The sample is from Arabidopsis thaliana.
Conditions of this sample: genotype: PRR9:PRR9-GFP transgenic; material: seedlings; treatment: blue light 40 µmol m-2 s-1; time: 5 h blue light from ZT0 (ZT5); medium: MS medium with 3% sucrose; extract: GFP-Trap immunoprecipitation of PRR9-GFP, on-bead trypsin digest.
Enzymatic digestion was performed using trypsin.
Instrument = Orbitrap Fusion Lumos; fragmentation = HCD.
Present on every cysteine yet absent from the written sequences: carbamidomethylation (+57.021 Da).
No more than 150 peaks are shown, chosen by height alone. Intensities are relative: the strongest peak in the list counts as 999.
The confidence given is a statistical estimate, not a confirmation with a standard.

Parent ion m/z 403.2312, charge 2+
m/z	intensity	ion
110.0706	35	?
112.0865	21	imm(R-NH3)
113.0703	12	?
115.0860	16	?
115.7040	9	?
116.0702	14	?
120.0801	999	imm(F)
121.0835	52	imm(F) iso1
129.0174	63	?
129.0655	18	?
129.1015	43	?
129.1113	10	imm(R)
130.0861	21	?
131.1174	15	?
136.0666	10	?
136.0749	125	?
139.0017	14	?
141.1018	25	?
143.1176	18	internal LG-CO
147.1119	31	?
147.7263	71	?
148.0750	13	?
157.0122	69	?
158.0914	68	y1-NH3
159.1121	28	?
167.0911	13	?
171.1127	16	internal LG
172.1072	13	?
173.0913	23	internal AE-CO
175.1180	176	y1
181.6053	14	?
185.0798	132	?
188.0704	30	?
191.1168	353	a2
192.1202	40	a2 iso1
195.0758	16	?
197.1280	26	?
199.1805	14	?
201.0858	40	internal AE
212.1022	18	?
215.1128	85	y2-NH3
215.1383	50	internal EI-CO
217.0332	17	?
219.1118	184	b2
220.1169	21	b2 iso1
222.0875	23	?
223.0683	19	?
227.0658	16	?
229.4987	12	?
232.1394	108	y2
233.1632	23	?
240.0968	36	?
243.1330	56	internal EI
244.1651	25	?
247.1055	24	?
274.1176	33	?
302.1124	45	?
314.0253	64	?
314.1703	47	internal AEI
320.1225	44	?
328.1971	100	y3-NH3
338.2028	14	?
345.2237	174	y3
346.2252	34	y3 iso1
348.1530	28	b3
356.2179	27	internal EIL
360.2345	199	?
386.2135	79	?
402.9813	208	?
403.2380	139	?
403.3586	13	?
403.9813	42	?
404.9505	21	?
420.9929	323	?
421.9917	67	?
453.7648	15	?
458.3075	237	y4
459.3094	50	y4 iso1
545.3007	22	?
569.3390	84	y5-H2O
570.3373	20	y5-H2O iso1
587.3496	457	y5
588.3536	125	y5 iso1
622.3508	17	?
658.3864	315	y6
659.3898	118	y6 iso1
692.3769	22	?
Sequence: FAEILGR (prob. 98%)
Elemental formula: C37H60N10O10
Precursor error: -1.9 ppm
Cleavages seen: 6 of 6
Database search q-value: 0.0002
Measured neutral mass: 804.448 Da
Order not shown by the fragments: none